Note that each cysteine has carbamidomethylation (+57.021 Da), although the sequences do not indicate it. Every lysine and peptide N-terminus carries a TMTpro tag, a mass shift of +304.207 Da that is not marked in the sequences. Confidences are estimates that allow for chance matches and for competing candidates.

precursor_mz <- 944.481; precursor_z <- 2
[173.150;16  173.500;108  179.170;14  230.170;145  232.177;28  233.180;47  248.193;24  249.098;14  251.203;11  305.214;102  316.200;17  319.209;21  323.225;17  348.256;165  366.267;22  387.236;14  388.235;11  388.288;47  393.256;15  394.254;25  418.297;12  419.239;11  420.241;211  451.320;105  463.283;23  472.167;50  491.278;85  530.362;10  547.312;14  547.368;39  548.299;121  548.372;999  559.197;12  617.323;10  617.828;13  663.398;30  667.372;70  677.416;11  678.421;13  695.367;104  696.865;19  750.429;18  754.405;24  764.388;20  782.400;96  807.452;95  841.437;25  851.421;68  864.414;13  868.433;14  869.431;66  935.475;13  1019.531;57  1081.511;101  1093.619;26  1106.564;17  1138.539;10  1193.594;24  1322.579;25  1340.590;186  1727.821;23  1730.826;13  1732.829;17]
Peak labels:
mz,ion
451.320,y1
548.372,y2
663.398,y3
750.429,y4
807.452,y5
1019.531,y7
1106.564,y8
1193.594,y9
420.241,b1
491.278,b2
548.299,b3
695.367,b4
782.400,b5
869.431,b6
1081.511,b8
1138.539,b9
1340.590,b11
530.362,y2-18
764.388,b5-18
851.421,b6-18
1322.579,b11-18
463.283,a2
667.372,a4
754.405,a5
841.437,a6
935.475,prec-18^2
472.167,int(PDGSD)
305.214,intact tag
Interpretation: DAGFSSPDGSDPK, probability 99%
Explained intensity: 73%; Backbone bonds with an ion: 11 of 12; Taxon: Rattus norvegicus; Precursor neutral mass: 1886.947 Da; Order not fixed by the main ion series: P7-D8

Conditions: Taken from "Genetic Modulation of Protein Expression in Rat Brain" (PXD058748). The specimen is from Rattus norvegicus. Conditions of this sample: material: whole brain. Peptides were generated by digestion with trypsin. Acquired on Orbitrap Fusion with HCD.